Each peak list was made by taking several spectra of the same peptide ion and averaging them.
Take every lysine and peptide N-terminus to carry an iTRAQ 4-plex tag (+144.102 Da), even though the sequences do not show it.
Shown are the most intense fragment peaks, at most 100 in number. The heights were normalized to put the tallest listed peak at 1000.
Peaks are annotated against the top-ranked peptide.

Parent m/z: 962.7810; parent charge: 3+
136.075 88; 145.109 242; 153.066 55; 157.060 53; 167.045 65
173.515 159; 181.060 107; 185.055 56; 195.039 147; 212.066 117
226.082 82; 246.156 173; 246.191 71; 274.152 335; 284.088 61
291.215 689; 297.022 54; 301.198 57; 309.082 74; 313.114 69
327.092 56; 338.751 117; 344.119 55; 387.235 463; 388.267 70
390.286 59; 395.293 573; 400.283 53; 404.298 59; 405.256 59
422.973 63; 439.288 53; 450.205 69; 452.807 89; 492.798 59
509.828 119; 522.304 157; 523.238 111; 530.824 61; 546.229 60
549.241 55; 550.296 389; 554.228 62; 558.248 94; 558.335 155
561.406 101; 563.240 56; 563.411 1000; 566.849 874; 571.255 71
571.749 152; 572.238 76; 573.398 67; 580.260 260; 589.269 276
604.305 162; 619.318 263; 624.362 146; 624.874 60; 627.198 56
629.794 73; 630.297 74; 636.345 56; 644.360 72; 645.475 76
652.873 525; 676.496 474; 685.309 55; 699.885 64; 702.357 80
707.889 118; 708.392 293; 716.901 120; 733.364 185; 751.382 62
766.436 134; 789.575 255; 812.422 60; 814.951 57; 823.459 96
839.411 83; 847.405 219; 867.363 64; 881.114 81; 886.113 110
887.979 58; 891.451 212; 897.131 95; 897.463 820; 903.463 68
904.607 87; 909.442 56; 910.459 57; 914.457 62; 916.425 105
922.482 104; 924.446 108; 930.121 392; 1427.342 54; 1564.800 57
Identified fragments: 136.075 (imm(Y)), 145.109 (intact tag), 246.156 (a1), 274.152 (b1), 291.215 (y1), 338.751 (y3++), 344.119 (internal DNN), 387.235 (b2), 395.293 (y4++), 452.807 (y5++), 509.828 (y6++), 522.304 (a3), 550.296 (b3), 558.335 (y7-NH3++), 563.411 (y2), 566.849 (y7++), 619.318 (b4-H3PO4), 624.362 (y8++), 624.874 (y8++ isotope), 644.360 (y9-NH3++), 652.873 (y9++), 676.496 (y3), 708.392 (y10-NH3++), 716.901 (y10++), 733.364 (b5-H3PO4), 766.436 (y11++), 789.575 (y4), 814.951 (y12-NH3++), 823.459 (y12++), 847.405 (b6-H3PO4), 887.979 (y13++), 904.607 (y5), 922.482 (y14-H3PO4++), 930.121 (precursor-H3PO4+++)
Leading candidate: EIYS(ph)NNS(ph)ENVQGDNNDIIKK
Reliability: high
Other candidates: none found
Modified residues: phosphorylation on S4 and phosphorylation on S7
Calculated mass: 2885.3211 Da
Share of listed intensity explained: 59%

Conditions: The sample comes from Plasmodium falciparum. Frag. method: HCD.